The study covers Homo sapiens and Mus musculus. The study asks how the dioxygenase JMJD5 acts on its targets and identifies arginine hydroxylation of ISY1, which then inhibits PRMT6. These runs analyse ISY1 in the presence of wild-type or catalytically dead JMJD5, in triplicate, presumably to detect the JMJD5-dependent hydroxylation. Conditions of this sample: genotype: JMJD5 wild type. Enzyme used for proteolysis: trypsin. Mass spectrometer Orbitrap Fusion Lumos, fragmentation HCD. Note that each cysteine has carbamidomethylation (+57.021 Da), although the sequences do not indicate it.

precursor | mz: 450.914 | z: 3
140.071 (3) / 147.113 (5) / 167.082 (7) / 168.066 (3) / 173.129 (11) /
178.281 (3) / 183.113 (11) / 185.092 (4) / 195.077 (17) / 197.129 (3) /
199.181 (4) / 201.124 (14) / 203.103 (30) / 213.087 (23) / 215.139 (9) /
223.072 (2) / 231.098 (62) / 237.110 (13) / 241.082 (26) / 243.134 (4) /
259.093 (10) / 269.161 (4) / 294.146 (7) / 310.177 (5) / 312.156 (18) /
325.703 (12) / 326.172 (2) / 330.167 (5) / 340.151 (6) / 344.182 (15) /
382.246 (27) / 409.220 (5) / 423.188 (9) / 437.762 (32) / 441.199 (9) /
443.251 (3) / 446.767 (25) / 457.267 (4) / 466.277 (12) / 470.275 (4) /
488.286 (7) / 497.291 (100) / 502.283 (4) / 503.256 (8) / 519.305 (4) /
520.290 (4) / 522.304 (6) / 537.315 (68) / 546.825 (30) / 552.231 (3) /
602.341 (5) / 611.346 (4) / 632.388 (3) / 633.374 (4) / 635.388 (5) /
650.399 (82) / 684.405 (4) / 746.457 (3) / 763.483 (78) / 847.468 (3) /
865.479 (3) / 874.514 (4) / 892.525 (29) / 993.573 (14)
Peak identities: y1 147.113; VT-CO internal 173.129; VT-H2O internal 183.113; VT internal 201.124; EL-CO internal 215.139; a2 231.098; b2-H2O 241.082; EL internal 243.134; b2 259.093; y4²⁺ 269.161; y2 310.177; y5²⁺ 325.703; TEL-H2O internal 326.172; a3 330.167; b3-H2O 340.151; TEL internal 344.182; y6²⁺ 382.246; y7-H2O²⁺ 437.762; b4-H2O 441.199; VTEL internal 443.251; y7²⁺ 446.767; TELL internal 457.267; y3 466.277; y8-H2O²⁺ 488.286; y8²⁺ 497.291; y4-H2O 519.305; y4-NH3 520.290; y4 537.315; y9²⁺ 546.825; y10-H2O²⁺ 602.341; y10²⁺ 611.346; y5-NH3 633.374; y5 650.399; y6-NH3 746.457; y6 763.483; y7-H2O 874.514; y7 892.525; y8 993.573
Assignment: EEVTELLARYK - 99%
Modifications: none
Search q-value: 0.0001